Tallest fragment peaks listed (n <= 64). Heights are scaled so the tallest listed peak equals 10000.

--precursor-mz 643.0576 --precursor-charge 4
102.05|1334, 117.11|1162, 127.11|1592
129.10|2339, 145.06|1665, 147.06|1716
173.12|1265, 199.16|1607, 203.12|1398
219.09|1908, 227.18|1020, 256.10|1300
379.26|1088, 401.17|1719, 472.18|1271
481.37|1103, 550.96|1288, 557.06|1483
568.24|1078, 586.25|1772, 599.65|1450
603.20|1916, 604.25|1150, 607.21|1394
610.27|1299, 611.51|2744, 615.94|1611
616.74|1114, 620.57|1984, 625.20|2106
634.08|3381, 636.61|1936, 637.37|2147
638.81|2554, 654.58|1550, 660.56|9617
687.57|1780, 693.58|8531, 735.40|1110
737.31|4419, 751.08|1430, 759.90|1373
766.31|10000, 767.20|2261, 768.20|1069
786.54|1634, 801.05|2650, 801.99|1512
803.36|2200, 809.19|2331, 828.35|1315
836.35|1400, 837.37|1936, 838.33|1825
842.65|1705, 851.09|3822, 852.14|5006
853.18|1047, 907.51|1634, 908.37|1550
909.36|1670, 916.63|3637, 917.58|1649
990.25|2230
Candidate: GSESMVFETTTKNETVAHEDKTK [confident]
Modifications: none
Elemental formula: C107H173N29O42S
Precursor error: -0.0 ppm
Explained intensity: 45%
Backbone bonds with an ion: 11 of 22
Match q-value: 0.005
Neutral mass: 2568.201 Da
Order taken from the database: G1-S2, T11-K12, N13-V16, A17-T22
Peak assignments: a2+ 117.11, b2-H2O+ 127.11, y1-H2O+ 129.10, b2+ 145.06, y1+ 147.06, b3-H2O+ 256.10, y16+++ 611.51, y11++ 636.61, precursor-H2O++++ 638.81, y17+++ 660.56, y18+++ 693.58, y19+++ 737.31, y13++ 751.08, y20+++ 766.31, y7+ 828.35, y15++ 852.14, y16++ 916.63, y17++ 990.25

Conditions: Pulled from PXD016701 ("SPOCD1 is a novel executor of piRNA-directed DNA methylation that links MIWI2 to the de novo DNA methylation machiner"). The sample was taken from Mus musculus. Sample conditions: material: foetal testis; time: embryonic day 16.5; genotype: Spocd1 HA-tagged (Spocd1HA/+); treatment: benzonase; extract: anti-HA immunoprecipitation. Protein digestion was performed with trypsin. The measurements used Orbitrap Fusion Lumos as the mass spectrometer and HCD for fragmentation. MS2 resolution: low (0.5 m/z tolerance).